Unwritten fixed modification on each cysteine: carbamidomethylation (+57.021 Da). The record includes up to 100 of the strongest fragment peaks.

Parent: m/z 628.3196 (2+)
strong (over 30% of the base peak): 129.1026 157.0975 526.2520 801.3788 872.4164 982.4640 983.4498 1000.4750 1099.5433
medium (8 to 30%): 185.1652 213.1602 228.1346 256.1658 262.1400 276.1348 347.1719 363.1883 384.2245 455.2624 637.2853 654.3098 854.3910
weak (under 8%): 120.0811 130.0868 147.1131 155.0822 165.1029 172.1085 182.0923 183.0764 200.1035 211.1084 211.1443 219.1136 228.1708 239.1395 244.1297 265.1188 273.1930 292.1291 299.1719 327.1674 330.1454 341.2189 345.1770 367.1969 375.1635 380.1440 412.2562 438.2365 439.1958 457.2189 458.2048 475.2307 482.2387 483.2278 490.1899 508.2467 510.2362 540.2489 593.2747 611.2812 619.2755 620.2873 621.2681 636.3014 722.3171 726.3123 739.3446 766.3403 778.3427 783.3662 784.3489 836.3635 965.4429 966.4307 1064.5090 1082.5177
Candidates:
1. [+43.0058]-LVQAFQYTDK, probability 0.80
Observed mass: 1254.625 Da
Fragment matches: 120.0811 [immonium F]; 129.1026 [a1]; 130.0868 [y1-NH3]; 147.1131 [y1]; 157.0975 [b1]; 172.1085 [QA-CO internal]; 200.1035 [QA internal]; 219.1136 [AF internal]; 228.1346 [VQ internal]; 228.1708 [a2]; 244.1297 [y2-H2O]; 256.1658 [b2]; 262.1400 [y2]; 265.1188 [YT internal]; 276.1348 [FQ internal]; 292.1291 [QY internal]; 299.1719 [VQA internal]; 345.1770 [y3-H2O]; 347.1719 [QAF internal]; 363.1883 [y3]; 367.1969 [b3-NH3]; 380.1440 [YTD internal]; 384.2245 [b3]; 438.2365 [b4-NH3]; 439.1958 [FQY internal]; 455.2624 [b4]; 475.2307 [QAFQ internal]; 510.2362 [AFQY internal]; 526.2520 [y4]; 540.2489 [FQYT internal]; 636.3014 [y5-H2O]; 637.2853 [y5-NH3]; 654.3098 [y5]; 783.3662 [y6-H2O]; 784.3489 [y6-NH3]; 801.3788 [y6]; 872.4164 [y7]; 982.4640 [y8-H2O]; 983.4498 [y8-NH3]; 1000.4750 [y8]; 1082.5177 [y9-NH3]; 1099.5433 [y9]

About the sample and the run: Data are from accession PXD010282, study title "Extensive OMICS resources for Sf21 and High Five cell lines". The study's record names Spodoptera frugiperda and Trichoplusia ni. Sample details: strain: High Five; material: cells; extract: tryptic peptides, high pH reversed-phase prefractionated; method: MaxQuant Andromeda peak list, HCD FTMS. The peptides come from proteins digested with trypsin. Multiply charged fragments may be listed at their singly charged m/z, since the data were charge-deconvoluted.